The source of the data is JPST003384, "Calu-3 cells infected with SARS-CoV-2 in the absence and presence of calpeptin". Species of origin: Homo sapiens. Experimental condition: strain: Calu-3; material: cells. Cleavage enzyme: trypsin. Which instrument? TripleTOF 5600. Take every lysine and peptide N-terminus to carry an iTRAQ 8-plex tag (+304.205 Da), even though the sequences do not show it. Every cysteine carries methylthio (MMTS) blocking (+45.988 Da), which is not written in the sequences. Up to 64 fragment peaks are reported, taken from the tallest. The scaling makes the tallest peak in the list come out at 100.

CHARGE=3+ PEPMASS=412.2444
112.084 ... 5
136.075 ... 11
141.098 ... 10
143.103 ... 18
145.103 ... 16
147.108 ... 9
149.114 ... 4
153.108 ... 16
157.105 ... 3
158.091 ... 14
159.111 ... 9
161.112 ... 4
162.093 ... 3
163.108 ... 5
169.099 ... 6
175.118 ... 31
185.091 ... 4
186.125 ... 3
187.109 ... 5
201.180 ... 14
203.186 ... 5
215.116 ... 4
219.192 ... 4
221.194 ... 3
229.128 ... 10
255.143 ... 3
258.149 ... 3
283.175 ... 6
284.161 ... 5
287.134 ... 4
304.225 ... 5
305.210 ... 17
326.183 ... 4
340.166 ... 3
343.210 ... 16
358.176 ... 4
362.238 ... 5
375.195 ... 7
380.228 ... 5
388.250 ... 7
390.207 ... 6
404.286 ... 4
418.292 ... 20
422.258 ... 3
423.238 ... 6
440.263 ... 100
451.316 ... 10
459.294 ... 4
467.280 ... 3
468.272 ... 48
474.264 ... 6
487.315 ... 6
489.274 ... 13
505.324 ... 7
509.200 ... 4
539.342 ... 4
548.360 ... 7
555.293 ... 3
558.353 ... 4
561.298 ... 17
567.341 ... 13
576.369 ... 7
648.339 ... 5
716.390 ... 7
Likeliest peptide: YVLDPPAR
Probability correct: 90%
Matched intensity: 46%; Bond coverage: 6 of 7
Fragment matches:
112.084 ... 5 = none
136.075 ... 11 = immonium Y
141.098 ... 10 = none
143.103 ... 18 = none
145.103 ... 16 = none
147.108 ... 9 = none
149.114 ... 4 = none
153.108 ... 16 = none
157.105 ... 3 = none
158.091 ... 14 = y1-NH3
159.111 ... 9 = none
161.112 ... 4 = none
162.093 ... 3 = none
163.108 ... 5 = none
169.099 ... 6 = internal PA
175.118 ... 31 = y1
185.091 ... 4 = none
186.125 ... 3 = none
187.109 ... 5 = none
201.180 ... 14 = none
203.186 ... 5 = none
215.116 ... 4 = none
219.192 ... 4 = none
221.194 ... 3 = none
229.128 ... 10 = y2-NH3
255.143 ... 3 = none
258.149 ... 3 = none
283.175 ... 6 = none
284.161 ... 5 = none
287.134 ... 4 = none
304.225 ... 5 = none
305.210 ... 17 = cleaved tag
326.183 ... 4 = y3-NH3
340.166 ... 3 = none
343.210 ... 16 = y3
358.176 ... 4 = none
362.238 ... 5 = none
375.195 ... 7 = none
380.228 ... 5 = none
388.250 ... 7 = none
390.207 ... 6 = none
404.286 ... 4 = none
418.292 ... 20 = none
422.258 ... 3 = none
423.238 ... 6 = y4-NH3
440.263 ... 100 = y4
451.316 ... 10 = none
459.294 ... 4 = none
467.280 ... 3 = none
468.272 ... 48 = b1
474.264 ... 6 = none
487.315 ... 6 = none
489.274 ... 13 = none
505.324 ... 7 = none
509.200 ... 4 = none
539.342 ... 4 = a2
548.360 ... 7 = none
555.293 ... 3 = y5
558.353 ... 4 = none
561.298 ... 17 = none
567.341 ... 13 = b2
576.369 ... 7 = none
648.339 ... 5 = none
716.390 ... 7 = none